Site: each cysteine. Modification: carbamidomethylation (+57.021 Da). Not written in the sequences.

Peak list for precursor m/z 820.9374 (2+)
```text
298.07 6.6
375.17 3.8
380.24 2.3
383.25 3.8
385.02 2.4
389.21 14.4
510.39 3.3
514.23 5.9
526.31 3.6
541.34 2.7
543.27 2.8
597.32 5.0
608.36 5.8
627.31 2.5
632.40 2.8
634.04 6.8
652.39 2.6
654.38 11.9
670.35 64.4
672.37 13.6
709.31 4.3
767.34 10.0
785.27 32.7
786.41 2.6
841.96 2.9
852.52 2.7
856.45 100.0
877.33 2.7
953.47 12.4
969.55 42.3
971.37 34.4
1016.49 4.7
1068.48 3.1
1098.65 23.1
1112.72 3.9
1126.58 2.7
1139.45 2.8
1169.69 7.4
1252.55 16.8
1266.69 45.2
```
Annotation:
mz,ion
389.21,y3 +LEK
670.35,y6 +PAI
856.45,y7 +W
969.55,y8 +I
1098.65,y9 +E
1169.69,y10 +A
1266.69,y11 +P
634.04,y11 2+
375.17,b4
543.27,b6 +PA
672.37,b7 +E
785.27,b8 +I
971.37,b9 +W
1068.48,b10 +P
1139.45,b11 +A
1252.55,b12 +I
652.39,y6-H2O
654.38,b7-H2O
767.34,b8-H2O
953.47,b9-H2O
786.41,b8 13C
Likeliest peptide: SATDPAEIWPAILEK
Posterior probability: 99%
Modifications: none
Molecular formula: C75H117N17O24
Precursor error: +8.8 ppm
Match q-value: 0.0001
Neutral mass: 1639.860 Da

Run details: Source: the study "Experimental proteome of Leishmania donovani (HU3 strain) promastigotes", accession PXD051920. Sample source (organism): Leishmania donovani. Mid-log promastigotes lysed in SDS/urea buffer; S-Trap trypsin digestion or short-run SDS-PAGE in-gel digestion with trypsin or chymotrypsin; C18 desalting; nanoLC (180 min gradient, C18) on LTQ-Orbitrap Velos Pro, top-20 DDA with dynamic exclusion. Protease used: trypsin. Acquisition was done on LTQ Orbitrap Velos. Expect fragment mass errors of up to 0.5 m/z.